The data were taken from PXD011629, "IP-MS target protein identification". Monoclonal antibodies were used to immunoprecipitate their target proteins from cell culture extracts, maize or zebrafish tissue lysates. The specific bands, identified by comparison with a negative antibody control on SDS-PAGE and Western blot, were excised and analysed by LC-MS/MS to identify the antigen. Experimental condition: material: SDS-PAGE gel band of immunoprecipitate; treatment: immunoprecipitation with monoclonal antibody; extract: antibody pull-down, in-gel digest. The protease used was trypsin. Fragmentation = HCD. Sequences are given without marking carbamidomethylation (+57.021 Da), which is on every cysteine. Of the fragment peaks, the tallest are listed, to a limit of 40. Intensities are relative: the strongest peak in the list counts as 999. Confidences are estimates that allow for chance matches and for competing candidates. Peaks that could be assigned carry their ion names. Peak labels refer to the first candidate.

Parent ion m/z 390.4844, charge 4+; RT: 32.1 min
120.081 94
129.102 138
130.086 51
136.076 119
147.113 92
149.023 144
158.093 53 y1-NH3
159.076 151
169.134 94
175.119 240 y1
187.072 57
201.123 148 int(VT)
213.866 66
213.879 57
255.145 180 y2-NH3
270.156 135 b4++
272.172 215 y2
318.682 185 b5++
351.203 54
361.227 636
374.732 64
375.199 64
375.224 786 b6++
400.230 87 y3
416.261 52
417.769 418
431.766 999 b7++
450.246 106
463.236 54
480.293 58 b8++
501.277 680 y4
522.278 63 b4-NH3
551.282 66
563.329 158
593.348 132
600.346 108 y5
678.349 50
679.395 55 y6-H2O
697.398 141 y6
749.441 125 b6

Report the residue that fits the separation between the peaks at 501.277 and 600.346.
The match is valine (V): gap 99.069, residue mass 99.068.

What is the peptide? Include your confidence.
#1 RRPEPIIPVTQPR (firm)

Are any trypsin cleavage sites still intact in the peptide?
The sequence shows 1: after R1.

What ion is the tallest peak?
m/z 431.766 is assigned as b7++, that is, the first 7 residues (RRPEPII), charge 2+.